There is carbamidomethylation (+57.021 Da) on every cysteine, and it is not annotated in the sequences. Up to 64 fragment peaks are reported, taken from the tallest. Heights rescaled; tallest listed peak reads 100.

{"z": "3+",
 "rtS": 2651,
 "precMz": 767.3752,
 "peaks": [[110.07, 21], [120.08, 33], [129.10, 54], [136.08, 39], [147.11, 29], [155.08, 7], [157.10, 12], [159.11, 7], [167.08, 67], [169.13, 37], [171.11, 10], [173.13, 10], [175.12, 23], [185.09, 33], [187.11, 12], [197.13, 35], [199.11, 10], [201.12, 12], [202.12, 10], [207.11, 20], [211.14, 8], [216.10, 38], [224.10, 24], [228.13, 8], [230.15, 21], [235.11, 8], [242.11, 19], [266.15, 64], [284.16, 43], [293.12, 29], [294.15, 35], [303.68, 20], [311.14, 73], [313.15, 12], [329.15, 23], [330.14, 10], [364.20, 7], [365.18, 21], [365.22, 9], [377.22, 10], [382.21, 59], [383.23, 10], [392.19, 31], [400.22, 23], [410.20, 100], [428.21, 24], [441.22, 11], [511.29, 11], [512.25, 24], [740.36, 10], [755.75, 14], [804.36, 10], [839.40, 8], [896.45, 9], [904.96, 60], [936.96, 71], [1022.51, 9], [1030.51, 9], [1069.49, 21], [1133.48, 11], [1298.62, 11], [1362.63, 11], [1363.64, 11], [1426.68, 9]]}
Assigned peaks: Imm-F at 120.08, y1-H2O at 129.10, Imm-Y at 136.08, y1 at 147.11, b3-H2O at 224.10, y2-CH4SO at 230.15, b3 at 242.11, PSV-H2O internal at 266.15, PSV internal at 284.16, y2 at 294.15, b4-H2O at 311.14, b4 at 329.15, y3-CH4SO at 377.22, SVPV internal at 383.23, a5 at 400.22, b5-H2O at 410.20, b5 at 428.21, y3 at 441.22, PVSVQ internal at 511.29, y4 at 512.25, y6-CH4SO at 740.36, y6 at 804.36, y16-CH4SO 2+ at 904.96, y16 2+ at 936.96, y9-CH4SO at 1069.49, y9 at 1133.48, y11-CH4SO at 1298.62, y11 at 1362.63, y11 isotope at 1363.64, y12-CH4SO at 1426.68
Possible sequences:
#1 SGPSVPVSVQTKDDVYEAFM(+15.99)K [very strong]
Monoisotopic mass: 2299.1042 Da
Mass error: -0.2 ppm
Cleavages seen: 10 of 20
Protein match: WW domain-binding protein 11 (WBP11, Q9Y2W2)
Organism: Homo sapiens
Order not fixed by the main ion series: S1-P3, P6-Q10, T11-K12, D13-V15, Y16-E17

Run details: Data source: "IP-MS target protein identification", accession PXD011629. Sample details: material: SDS-PAGE gel band of immunoprecipitate; treatment: immunoprecipitation with monoclonal antibody; extract: antibody pull-down, in-gel digest. Proteolytic enzyme: trypsin. MS2 fragmentation method: HCD.